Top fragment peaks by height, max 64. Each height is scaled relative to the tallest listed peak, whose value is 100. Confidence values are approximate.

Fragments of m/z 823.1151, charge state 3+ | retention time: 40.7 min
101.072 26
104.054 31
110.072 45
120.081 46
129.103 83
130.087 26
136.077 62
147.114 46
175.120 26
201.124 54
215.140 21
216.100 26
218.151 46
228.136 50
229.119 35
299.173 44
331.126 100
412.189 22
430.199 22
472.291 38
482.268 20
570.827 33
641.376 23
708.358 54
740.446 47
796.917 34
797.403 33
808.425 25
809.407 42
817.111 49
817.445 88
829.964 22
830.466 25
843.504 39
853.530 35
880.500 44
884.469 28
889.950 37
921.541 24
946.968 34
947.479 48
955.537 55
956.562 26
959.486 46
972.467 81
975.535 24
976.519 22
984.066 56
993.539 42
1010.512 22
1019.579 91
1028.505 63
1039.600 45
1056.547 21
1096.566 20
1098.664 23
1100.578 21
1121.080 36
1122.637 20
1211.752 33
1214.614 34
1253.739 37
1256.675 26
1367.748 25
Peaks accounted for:
147.114  y1 +K
218.151  y2 +A
482.268  y4 +YT
708.358  y6 +PE
809.407  y7 +T
972.467  y8 +Y
1100.578  y9 +K
1214.614  y10 +N
641.376  b6
740.446  b7 +V
853.530  b8 +L
1039.600  b10 +AD
570.827  b11^2+ +T
1253.739  b12 +L
1367.748  b13 +N
829.964  b15^2+ +KY
880.500  b16^2+ +T
993.539  b18^2+ +PE
129.103  y1-H2O
130.087  y1-NH3
201.124  y2-NH3
1122.637  b11-H2O
817.111  p-H2O^3+
817.445  p-NH3^3+
101.072  immonium Q
136.077  immonium Y
830.466  b15^2+ M+1
Likeliest peptide: ARTALQVLADTLNKYTPEYTAK
ID confidence: almost certain
Alternative assignments: n/a
Modified residues: none; Calculated mass: 2466.3118 Da; Error: +4.7 ppm; Intensity explained: 45%; Cleavages seen: 13 of 21; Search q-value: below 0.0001; Source protein: Dimethyl sulfoxide reductase DmsA (DEACI_1722, A0A8S0WHC7); Position in protein: 375-396; Organism: Acididesulfobacillus acetoxydans; Residues whose order the peaks leave open: A1-Q6, A9-D10, P17-E18, Y19-T20

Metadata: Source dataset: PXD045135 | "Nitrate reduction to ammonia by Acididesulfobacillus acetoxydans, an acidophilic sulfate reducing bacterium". Sample species: Acididesulfobacillus acetoxydans. Experimental condition: strain: DSM 29876; material: cells; medium: anoxic basal medium with glycerol and yeast extract; time: mid-exponential phase; treatment: nitrate as electron acceptor (20 mM nitrate). The sample was digested using trypsin. Tandem mass spectra were obtained on Orbitrap Exploris 480 by means of HCD fragmentation.